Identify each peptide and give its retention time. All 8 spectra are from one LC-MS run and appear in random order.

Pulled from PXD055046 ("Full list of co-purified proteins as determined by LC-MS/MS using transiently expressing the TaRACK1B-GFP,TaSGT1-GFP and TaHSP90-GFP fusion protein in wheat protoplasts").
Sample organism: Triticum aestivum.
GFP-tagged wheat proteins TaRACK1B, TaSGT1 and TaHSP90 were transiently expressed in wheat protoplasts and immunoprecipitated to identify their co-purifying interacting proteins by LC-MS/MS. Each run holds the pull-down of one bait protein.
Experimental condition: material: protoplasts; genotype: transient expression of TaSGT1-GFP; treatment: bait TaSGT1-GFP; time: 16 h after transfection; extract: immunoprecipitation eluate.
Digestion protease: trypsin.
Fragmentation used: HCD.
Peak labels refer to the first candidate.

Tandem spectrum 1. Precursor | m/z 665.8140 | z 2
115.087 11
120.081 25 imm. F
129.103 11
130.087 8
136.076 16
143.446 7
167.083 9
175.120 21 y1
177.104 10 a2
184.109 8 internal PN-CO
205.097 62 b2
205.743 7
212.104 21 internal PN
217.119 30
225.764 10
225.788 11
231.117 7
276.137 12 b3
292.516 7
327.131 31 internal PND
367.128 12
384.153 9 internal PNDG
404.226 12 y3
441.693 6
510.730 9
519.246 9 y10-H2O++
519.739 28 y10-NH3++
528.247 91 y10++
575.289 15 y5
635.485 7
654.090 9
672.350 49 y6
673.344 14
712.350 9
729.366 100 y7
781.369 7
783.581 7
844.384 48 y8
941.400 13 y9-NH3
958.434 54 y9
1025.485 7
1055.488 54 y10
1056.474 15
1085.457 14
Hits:
* FGAPNDGPGNTQR 0.90
Elution time: 19.9 minutes

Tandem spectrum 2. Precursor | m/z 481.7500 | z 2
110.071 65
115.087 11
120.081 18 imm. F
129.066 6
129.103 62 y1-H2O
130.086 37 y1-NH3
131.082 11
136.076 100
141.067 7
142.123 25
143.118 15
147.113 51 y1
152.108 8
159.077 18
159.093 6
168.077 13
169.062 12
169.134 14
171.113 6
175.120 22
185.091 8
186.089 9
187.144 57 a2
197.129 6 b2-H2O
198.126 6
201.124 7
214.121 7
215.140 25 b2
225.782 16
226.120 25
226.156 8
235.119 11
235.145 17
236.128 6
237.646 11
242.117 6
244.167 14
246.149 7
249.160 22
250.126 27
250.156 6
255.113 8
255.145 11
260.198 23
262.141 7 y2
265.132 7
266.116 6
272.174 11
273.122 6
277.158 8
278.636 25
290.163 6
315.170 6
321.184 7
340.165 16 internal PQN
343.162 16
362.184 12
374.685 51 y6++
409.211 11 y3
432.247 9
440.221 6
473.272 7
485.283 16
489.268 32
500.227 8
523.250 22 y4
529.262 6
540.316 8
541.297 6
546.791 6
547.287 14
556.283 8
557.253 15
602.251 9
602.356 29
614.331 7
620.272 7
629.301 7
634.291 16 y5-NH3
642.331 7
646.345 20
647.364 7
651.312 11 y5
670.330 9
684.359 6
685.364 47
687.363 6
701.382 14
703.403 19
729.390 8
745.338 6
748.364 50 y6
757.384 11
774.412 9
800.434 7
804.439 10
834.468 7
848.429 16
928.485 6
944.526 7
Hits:
* LTPQNFDK 0.99
Elution time: 21.2 minutes

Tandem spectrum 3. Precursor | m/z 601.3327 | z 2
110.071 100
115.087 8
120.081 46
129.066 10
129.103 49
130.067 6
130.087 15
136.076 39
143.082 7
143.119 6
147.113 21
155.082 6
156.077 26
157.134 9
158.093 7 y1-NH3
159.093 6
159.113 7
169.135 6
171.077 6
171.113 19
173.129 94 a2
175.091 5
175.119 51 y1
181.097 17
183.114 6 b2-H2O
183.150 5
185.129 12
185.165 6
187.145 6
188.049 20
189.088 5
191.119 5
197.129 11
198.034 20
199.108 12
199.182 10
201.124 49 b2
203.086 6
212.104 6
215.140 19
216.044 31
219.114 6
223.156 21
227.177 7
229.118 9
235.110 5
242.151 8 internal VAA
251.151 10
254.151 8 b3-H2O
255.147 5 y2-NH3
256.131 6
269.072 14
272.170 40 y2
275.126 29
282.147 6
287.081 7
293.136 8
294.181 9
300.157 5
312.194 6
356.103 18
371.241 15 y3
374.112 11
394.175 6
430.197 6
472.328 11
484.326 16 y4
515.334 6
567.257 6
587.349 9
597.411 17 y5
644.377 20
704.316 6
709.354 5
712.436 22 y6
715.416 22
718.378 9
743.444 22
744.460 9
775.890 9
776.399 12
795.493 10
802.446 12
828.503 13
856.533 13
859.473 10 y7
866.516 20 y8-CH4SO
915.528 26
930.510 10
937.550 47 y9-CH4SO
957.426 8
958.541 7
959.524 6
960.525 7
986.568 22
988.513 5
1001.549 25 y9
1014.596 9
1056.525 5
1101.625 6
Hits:
* TVAAM(ox)DLLVPR 0.99
Elution time: 40.8 minutes

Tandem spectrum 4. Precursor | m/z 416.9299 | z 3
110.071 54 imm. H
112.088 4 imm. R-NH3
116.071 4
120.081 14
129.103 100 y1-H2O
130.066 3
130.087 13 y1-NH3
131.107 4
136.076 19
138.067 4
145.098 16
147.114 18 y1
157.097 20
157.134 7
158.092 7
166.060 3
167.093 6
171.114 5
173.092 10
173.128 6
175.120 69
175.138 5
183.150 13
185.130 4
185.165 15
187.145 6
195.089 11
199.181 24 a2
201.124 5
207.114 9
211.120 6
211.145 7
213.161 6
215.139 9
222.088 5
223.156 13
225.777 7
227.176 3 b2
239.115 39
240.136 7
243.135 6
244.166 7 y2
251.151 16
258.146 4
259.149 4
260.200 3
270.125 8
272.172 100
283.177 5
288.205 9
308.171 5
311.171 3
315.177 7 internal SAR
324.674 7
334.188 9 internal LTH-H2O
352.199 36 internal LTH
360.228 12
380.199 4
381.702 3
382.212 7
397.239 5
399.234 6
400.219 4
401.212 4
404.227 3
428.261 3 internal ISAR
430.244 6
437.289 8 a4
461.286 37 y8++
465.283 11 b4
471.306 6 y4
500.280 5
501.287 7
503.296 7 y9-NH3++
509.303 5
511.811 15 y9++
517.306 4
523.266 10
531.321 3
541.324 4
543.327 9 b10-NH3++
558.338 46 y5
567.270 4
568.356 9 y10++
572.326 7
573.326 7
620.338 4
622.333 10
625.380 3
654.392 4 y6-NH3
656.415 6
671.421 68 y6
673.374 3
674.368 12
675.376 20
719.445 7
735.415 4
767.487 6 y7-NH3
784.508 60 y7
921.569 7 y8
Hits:
* ILTHLISARPK 0.99
Elution time: 22.9 minutes

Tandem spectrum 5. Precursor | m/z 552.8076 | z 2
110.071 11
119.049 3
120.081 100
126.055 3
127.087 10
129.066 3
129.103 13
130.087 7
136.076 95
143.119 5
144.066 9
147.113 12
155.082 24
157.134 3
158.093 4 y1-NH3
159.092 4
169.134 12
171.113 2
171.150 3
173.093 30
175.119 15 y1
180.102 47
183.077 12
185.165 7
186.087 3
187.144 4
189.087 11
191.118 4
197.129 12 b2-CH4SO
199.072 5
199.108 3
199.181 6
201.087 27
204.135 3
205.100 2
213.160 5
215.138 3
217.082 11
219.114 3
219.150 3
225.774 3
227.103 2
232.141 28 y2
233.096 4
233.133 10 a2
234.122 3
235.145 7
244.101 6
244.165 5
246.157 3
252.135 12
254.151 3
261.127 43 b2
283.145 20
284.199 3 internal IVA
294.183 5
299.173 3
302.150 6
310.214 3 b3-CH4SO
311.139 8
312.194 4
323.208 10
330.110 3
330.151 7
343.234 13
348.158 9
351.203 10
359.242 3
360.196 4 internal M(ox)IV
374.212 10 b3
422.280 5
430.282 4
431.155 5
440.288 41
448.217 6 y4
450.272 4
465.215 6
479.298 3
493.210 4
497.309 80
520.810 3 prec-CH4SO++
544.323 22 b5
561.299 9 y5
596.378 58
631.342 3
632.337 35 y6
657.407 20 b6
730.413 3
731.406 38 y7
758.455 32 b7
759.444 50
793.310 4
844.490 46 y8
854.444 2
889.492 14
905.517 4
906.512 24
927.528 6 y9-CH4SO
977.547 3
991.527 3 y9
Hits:
* IM(ox)IVAITDGR 0.99
Apparently also in the isolation window: EAFYVGPPVK, charge 2, m/z 553.80; its peaks: y1 147.113, b2 201.087, y3 343.234, b3 348.158, y4 440.288, y5 497.309, y6 596.378, y7 759.444, y8 906.512, y9 977.547
Elution time: 39.2 minutes

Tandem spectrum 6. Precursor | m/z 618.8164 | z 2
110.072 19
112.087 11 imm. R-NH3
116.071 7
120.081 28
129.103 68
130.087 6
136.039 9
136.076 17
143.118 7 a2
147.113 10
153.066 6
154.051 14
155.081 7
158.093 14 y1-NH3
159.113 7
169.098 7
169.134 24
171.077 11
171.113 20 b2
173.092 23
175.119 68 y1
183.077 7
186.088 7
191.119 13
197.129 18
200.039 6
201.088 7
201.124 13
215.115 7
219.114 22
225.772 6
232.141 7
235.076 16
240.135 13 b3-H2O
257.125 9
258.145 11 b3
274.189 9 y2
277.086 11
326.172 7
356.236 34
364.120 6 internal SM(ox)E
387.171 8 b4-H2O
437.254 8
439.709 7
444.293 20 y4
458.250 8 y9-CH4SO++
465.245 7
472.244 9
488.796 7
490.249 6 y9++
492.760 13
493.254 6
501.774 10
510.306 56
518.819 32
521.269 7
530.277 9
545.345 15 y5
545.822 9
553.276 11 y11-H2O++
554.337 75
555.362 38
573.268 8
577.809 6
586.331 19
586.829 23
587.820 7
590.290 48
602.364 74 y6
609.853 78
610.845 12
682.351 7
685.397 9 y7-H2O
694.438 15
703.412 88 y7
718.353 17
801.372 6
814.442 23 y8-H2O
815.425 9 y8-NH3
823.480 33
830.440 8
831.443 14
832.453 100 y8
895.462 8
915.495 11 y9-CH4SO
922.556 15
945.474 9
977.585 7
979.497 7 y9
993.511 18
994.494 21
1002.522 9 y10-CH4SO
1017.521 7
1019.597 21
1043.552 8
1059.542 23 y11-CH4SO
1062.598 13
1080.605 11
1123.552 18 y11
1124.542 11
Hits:
* LGSM(ox)ETGTGLVR 0.99
Elution time: 24.6 minutes

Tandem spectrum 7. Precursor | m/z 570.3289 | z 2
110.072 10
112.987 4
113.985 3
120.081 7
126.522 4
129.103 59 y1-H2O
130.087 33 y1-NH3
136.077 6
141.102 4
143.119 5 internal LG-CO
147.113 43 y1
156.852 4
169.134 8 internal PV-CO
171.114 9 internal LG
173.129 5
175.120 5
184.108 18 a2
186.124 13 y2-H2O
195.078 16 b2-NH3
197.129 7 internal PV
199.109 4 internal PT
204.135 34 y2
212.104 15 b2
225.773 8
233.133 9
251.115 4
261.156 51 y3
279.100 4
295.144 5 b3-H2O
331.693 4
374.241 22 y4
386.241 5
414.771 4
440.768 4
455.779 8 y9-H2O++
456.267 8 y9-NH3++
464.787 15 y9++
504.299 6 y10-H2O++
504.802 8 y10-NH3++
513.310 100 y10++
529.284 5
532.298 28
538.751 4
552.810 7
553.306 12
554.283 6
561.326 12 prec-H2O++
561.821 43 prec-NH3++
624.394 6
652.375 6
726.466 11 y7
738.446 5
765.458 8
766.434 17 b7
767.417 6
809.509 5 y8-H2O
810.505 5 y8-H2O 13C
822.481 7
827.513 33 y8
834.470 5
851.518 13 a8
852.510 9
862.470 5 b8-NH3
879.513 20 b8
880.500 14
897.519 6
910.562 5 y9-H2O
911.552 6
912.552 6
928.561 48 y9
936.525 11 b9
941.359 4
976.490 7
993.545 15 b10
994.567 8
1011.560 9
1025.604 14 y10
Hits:
* NPTTRPVLGGK 0.99
Elution time: 17.6 minutes

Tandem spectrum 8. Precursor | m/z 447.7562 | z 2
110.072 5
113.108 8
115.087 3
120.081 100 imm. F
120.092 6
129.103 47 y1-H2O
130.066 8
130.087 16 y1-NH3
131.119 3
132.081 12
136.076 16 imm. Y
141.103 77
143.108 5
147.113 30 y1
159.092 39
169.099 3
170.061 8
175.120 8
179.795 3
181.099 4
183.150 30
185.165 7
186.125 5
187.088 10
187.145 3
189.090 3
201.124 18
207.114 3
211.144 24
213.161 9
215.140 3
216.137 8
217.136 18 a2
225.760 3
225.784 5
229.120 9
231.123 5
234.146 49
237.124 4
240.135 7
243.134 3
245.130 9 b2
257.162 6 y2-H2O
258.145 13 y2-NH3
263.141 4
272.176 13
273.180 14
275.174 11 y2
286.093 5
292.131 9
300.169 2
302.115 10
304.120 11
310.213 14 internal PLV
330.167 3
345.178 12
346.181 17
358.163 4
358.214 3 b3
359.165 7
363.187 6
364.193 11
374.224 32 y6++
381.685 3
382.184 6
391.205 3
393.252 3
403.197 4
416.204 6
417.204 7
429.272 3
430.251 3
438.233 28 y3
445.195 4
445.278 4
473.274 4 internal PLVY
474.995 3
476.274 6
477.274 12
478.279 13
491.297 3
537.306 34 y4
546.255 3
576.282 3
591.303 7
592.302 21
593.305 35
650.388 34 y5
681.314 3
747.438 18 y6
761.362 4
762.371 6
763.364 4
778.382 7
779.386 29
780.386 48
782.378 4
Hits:
* FPLVYQK 0.99
Elution time: 34.1 minutes